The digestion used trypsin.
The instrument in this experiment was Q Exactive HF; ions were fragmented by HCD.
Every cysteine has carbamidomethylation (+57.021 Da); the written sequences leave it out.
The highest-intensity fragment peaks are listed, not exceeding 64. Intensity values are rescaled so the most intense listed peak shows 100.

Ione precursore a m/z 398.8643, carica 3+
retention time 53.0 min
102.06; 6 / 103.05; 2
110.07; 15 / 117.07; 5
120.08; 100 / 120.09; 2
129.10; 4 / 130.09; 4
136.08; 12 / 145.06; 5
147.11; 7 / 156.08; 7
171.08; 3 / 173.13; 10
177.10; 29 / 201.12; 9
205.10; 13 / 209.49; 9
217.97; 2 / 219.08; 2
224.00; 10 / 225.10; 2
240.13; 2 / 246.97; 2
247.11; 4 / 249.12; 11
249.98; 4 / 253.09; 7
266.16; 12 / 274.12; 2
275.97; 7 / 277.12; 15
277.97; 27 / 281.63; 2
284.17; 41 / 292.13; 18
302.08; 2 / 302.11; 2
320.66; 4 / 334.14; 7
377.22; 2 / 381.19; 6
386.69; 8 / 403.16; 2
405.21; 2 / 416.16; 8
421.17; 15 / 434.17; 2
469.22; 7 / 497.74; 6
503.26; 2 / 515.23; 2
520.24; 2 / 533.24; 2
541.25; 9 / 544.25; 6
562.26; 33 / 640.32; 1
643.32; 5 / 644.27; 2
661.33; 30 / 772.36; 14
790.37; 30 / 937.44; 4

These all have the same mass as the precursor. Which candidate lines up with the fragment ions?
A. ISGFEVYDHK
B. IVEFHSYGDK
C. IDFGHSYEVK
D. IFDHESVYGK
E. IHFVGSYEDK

A, which is ISGFEVYDHK. The number of matched b and y ions is 12 for A, 2 for B, 2 for C, 2 for D and 2 for E.

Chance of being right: 99%
Peak labels:
102.06 immonium E
110.07 immonium H
117.07 int SG-CO
120.08 immonium F
129.10 y1-H2O
130.09 y1-NH3
136.08 immonium Y
145.06 int SG
147.11 y1
173.13 a2
177.10 int GF-CO
201.12 b2
205.10 int GF
225.10 int DH-CO
240.13 b3-H2O
249.12 int FE-CO
253.09 int DH
266.16 y2-H2O
274.12 int SGF-H2O
277.12 int FE
281.63 y4^2
284.17 y2
292.13 int SGF
334.14 int GFE
377.22 a4
381.19 y3-H2O
386.69 y6-H2O^2
405.21 b4
416.16 int YDH
421.17 int SGFE
469.22 y7^2
497.74 y8^2
515.23 int VYDH
541.25 y9^2
544.25 y4-H2O
562.26 y4
643.32 y5-H2O
661.33 y5
772.36 y6-H2O
790.37 y6
937.44 y7